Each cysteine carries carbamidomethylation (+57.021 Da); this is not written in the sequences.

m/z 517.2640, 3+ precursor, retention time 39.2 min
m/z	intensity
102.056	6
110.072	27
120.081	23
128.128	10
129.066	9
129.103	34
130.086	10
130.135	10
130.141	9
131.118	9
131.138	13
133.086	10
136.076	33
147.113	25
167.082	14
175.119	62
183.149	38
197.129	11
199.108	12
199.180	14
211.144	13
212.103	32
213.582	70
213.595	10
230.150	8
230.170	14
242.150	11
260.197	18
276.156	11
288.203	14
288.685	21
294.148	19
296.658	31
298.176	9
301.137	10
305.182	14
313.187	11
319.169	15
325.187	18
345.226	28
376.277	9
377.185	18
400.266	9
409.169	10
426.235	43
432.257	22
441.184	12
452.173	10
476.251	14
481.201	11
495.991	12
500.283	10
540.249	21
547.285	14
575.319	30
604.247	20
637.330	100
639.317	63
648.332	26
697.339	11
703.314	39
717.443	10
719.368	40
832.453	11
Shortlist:
1. TPVQPNPIVYM[Oxidation]M[Oxidation]K	0.99
Modifications: oxidation on M11 and oxidation on M12; Elemental formula: C69H112N16O20S2; Share of listed intensity explained: 37%; Bond coverage: 9 of 12; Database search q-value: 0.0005; From protein: NADH dehydrogenase [ubiquinone] 1 beta subcomplex subunit 10 (NDUFB10, O96000); Organism: Homo sapiens; Observed mass: 1548.770 Da
Peak assignments: 129.103 = y1-H2O, 130.086 = y1-NH3, 136.076 = imm(Y), 147.113 = y1, 199.108 = b2, 230.150 = y2-CH4SO, 294.148 = y2, 298.176 = b3, 325.187 = PVQ internal, 377.185 = y3-CH4SO, 426.235 = b4, 441.184 = y3, 540.249 = y4-CH4SO, 604.247 = y4, 637.330 = b6, 639.317 = y5-CH4SO, 703.314 = y5

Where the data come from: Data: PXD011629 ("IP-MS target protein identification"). Experimental condition: material: SDS-PAGE gel band of immunoprecipitate; treatment: immunoprecipitation with monoclonal antibody; extract: antibody pull-down, in-gel digest. The digestion used trypsin. The method of fragmentation was HCD.